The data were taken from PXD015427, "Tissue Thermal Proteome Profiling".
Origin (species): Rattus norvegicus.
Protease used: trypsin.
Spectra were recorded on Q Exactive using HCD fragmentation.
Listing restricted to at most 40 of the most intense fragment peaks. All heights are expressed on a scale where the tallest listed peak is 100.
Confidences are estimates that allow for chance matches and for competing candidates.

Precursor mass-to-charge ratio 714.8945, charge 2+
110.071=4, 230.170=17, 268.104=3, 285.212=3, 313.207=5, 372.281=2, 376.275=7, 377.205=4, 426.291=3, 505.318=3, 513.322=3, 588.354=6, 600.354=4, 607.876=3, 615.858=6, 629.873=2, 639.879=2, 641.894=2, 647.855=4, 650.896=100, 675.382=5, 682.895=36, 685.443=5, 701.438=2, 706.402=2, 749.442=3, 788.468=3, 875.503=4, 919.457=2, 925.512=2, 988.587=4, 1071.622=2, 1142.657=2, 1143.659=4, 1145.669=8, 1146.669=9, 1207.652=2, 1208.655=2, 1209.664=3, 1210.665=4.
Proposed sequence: (tmt)-M(ox)LSSIM(ox)EK(tmt) (strong)
Elemental formula: C55[13C]8H111N11[15N]2O19S2
Mass error: -1.8 ppm
Explained intensity: 33%
Ion assignments: 376.28: y(1) | 505.32: y(2) | 377.21: b(1) | 588.35: y(3)-CH4SO | 701.44: y(4)-CH4SO | 788.47: y(5)-CH4SO | 875.50: y(6)-CH4SO | 988.59: y(7)-CH4SO | 426.29: b(2)-CH4SO | 513.32: b(3)-CH4SO | 600.35: b(4)-CH4SO | 682.90: parent-CH4SO²⁺ | 230.17: whole tag